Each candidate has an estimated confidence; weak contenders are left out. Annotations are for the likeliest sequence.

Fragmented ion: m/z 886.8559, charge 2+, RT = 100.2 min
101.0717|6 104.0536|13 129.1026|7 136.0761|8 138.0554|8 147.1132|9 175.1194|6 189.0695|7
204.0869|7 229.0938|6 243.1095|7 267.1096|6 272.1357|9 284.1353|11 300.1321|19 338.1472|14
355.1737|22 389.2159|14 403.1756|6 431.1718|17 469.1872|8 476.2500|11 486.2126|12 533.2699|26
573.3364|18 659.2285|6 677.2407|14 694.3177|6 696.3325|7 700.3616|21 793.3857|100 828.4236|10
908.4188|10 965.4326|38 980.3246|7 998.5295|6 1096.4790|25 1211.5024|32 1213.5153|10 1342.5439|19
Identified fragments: 147.11 is y1 +K, 389.22 is y4 +GGQ, 476.25 is y5 +S, 533.27 is y6 +G, 696.33 is y7 +Y, 793.39 is y8 +P, 908.42 is y9 +D, 965.43 is y10 +G, 1096.48 is y11 +M, 1211.50 is y12 +N(+0.98), 1342.54 is y13 +M, 189.07 is b2 +MG, 431.17 is b6, 677.24 is b8 +MN(+0.98), 980.32 is b11 +MGD, 129.10 is y1-18, 659.23 is b8-18, 403.18 is a6, 229.09 is int(GGGG), 243.11 is int(GGQ), 101.07 is immonium Q, 104.05 is immonium M, 136.08 is immonium Y
Match: MGGGGAMN(+0.98)MGDPYGSGGQK
Confidence: very high
Precursor error: +0.5 ppm
Explained intensity: 67%
Bonds covered: 12 of 18
Species: Homo sapiens
Measured neutral mass: 1771.697 Da

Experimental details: Sample organism: Homo sapiens. Conditions of this sample: material: cells; extract: HLA class I bound peptides (immunoprecipitation); fraction: SCX fraction 1. Ion dissociation was performed by HCD.